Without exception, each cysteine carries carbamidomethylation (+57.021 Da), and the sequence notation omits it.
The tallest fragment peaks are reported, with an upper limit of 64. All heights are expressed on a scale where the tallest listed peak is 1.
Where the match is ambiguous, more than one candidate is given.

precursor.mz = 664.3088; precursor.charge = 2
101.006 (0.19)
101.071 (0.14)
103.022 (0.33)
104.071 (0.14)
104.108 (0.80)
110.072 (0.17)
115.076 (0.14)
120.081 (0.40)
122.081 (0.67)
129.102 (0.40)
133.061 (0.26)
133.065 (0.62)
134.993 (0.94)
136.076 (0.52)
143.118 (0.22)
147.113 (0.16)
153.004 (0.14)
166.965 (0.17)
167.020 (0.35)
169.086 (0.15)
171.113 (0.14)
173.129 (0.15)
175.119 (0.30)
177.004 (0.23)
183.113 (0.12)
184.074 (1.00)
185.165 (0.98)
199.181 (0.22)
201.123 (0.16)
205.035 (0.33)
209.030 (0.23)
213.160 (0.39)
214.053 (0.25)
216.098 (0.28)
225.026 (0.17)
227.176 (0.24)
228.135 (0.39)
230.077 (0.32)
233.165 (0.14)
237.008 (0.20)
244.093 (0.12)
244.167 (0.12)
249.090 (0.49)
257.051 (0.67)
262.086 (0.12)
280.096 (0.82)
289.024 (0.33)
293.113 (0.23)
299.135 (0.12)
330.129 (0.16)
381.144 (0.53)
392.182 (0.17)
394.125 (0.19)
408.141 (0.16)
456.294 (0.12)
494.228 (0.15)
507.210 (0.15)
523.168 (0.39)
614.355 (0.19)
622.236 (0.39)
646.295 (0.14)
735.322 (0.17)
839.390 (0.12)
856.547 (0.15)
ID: IVDDYEVLTM(+15.99)N - confident, 99%
Molecular formula: C57H90N12O22S | Share of listed intensity explained: 22% | Protein: Uncharacterized protein (BOX15_Mlig012514g1, A0A267FQT9) | Observed mass: 1326.603 Da | Order taken from the database: I1-V2, D3-E6
Peak labels: 133.06: y1 | 136.08: imm. Y | 185.17: a2 | 213.16: b2 | 216.10: y2-CH4SO | 262.09: y2-H2O | 280.10: y2 | 381.14: y3 | 494.23: y4 | 735.32: b6

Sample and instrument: The origin of the sample is Macrostomum lignano. Sample conditions: strain: DV1. Digestion: trypsin. Note that the data were acquired on Q Exactive with HCD fragmentation.